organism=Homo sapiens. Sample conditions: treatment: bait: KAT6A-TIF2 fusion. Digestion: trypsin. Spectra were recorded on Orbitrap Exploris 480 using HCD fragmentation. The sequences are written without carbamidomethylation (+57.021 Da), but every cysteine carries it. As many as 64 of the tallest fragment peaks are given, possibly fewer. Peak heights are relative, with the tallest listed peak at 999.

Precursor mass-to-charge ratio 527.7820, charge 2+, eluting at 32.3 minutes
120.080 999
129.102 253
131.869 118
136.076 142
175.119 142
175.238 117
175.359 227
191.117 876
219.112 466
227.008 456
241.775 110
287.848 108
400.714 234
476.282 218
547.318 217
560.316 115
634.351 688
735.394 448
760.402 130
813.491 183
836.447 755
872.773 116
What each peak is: [(175.119, "y1"), (476.282, "y4"), (547.318, "y5"), (634.351, "y6"), (735.394, "y7"), (836.447, "y8"), (219.112, "b2"), (191.117, "a2"), (120.080, "imm. F")]
Candidate: AFTTSASLTR, 99%
Theoretical neutral mass: 1053.5455 Da | Precursor mass error: +3.8 ppm | Explained intensity: 68% | Bond coverage: 6 of 9 | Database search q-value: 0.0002 | Neutral mass: 1053.549 Da | Order taken from the database: A1-F2, S7-T9